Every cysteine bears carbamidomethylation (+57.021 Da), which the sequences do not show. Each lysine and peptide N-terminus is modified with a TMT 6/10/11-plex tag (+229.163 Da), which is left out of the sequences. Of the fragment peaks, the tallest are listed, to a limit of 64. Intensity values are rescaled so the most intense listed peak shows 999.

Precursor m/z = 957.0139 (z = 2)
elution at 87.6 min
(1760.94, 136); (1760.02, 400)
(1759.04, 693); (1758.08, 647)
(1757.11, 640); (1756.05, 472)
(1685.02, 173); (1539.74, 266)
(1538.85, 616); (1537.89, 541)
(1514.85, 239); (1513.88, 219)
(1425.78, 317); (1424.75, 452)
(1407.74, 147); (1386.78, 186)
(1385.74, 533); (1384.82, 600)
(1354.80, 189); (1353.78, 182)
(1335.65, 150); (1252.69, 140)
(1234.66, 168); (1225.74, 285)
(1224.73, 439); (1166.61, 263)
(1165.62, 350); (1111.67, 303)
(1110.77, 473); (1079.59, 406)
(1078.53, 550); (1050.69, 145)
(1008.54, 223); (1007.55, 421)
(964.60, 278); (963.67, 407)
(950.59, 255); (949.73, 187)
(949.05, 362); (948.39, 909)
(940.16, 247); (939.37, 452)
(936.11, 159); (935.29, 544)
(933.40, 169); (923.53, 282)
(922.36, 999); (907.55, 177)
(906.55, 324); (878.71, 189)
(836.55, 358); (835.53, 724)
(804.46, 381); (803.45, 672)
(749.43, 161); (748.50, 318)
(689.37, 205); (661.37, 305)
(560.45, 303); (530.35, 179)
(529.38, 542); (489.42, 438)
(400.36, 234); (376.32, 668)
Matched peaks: p-H2O²⁺ at 948.39 | y6 at 835.53 | b5 at 803.45 | y1 at 376.32 | b13 13C at 1538.85 | y11 at 1384.82 | b8 at 1078.53 | b3 at 529.38 | b13 at 1537.89 | y11 13C at 1385.74 | y9 at 1110.77 | b12 at 1424.75 | y10 at 1224.73 | y2 at 489.42 | b7 at 1007.55 | y8 at 963.67 | b8 13C at 1079.59 | b5 13C at 804.46 | y6 13C at 836.55 | b9 at 1165.62 | y7 at 906.55 | y5 at 748.50 | b12 13C at 1425.78 | y4 or a4 at 661.37 | y9 13C at 1111.67 | y3 at 560.45 | y10 13C at 1225.74 | y8 13C at 964.60 | b9 13C at 1166.61 | b6 at 950.59 | y12 13C at 1514.85 | b2 at 400.36 | b7 13C at 1008.54 | y12 at 1513.88 | b4 at 689.37 | b11 13C at 1354.80 | b11 at 1353.78 | b3 13C at 530.35 | y7 13C at 907.55 | b6-NH3 at 933.40 | b10-H2O at 1234.66 | y5 13C at 749.43 | b11-H2O at 1335.65 | b12-NH3 at 1407.74 | b10 at 1252.69
Matches:
* GLECNFGASSTALK [secure]
Modified residues: only the fixed ones
Molecular formula: C77[13C]8H139N19[15N]2O26S
Mass error: +0.1 ppm
Bond coverage: 12 of 13
Taxon: Homo sapiens
Order taken from the database: G1-L2

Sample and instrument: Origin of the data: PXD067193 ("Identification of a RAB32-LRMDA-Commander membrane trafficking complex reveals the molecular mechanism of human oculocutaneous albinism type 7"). Material from Homo sapiens was analysed. Conditions of this sample: material: GFP-trap pulldown from cultured cells; treatment: GFP-trap pull-down; method: TMT 10plex, high-pH fractionated, SPS-MS3, Proteome Discoverer result file. Protein digestion was performed with trypsin. Dissociation method: CID. Fragment masses are of low resolution, good to about 0.5 m/z.